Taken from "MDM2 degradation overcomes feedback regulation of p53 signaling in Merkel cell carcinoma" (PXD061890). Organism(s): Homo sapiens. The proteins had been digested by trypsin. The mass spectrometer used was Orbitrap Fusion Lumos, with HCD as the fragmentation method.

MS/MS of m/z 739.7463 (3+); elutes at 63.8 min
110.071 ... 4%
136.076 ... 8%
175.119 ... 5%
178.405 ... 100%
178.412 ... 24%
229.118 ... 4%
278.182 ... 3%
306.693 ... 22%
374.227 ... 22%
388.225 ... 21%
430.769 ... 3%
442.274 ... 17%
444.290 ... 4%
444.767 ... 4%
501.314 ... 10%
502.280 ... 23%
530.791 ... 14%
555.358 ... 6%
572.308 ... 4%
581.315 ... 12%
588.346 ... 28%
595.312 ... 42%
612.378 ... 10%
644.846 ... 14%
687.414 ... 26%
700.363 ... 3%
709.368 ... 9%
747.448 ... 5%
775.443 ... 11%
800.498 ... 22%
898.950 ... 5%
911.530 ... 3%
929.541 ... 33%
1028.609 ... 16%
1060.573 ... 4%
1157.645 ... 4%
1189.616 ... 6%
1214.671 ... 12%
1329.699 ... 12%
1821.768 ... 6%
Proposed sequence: [TMTpro]-HLGYLDGEVELVSGVVAR
Match confidence: 99%
PTMs: a TMTpro tag on the N-terminus; Formula: C93[13C]7H162N24[15N]2O30; Theoretical neutral mass: 2216.2126 Da; Precursor error: +2.0 ppm; Cleavages seen: 15 of 17; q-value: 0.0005; Termini: one end was not made by the enzyme; Order taken from the database: V15-A17
What each peak is: 110.071 imm. H, 136.076 imm. Y, 175.119 y1, 229.118 LD internal, 278.182 b2 2+, 306.693 b3 2+, 388.225 b4 2+, 442.274 b1, 444.290 y4, 444.767 b5 2+, 501.314 y5, 502.280 b6 2+, 530.791 b7 2+, 555.358 b2, 588.346 y6, 595.312 b8 2+, 612.378 b3, 644.846 b9 2+, 687.414 y7, 700.363 b10-H2O 2+, 709.368 b10 2+, 747.448 a4, 775.443 b4, 800.498 y8, 911.530 y9-H2O, 929.541 y9, 1028.609 y10, 1060.573 b7, 1157.645 y11, 1189.616 b8, 1214.671 y12, 1329.699 y13